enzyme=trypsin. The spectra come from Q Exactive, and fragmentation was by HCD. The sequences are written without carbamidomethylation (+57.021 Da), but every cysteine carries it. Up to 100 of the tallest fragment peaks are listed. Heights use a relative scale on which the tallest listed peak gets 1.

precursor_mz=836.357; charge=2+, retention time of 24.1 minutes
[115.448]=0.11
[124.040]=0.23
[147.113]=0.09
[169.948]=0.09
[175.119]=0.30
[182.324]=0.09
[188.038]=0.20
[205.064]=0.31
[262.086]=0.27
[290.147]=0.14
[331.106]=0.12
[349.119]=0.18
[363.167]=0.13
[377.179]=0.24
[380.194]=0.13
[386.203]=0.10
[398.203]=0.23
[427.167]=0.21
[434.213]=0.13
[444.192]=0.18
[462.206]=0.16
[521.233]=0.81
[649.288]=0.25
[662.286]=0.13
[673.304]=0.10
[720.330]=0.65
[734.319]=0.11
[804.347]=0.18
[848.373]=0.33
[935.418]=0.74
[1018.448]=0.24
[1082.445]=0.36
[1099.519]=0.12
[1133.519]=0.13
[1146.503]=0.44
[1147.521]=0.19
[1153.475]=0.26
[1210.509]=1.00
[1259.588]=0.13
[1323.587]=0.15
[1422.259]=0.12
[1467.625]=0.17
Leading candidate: GM[Oxidation]GSLGAM[Oxidation]SQAQGSSDR
Estimated confidence: confident, 99%
PTMs: oxidation on M2 and oxidation on M8; Elemental formula: C62H106N22O28S2; Monoisotopic mass: 1670.6988 Da; Bonds covered: 14 of 16; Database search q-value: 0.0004; Neutral mass: 1670.699 Da
Annotated peaks: y(12) at 1210.509 | y(5) at 521.233 | y(9) at 935.418 | y(7) at 720.330 | y(10) at 1082.445 | y(8) at 848.373 | b(2) at 205.064 | y(1) at 175.119 | b(3) at 262.086 | y(11) at 1153.475 | y(6) at 649.288 | y(3) at 377.179 | b(5)-CH4SO at 398.203 | b(4) at 349.119 | b(5)-H2O at 444.192 | y(15) at 1467.625 | b(5) at 462.206 | y(13) at 1323.587 | y(2) at 290.147 | b(4)-H2O at 331.106 | y(15)(2+) at 734.319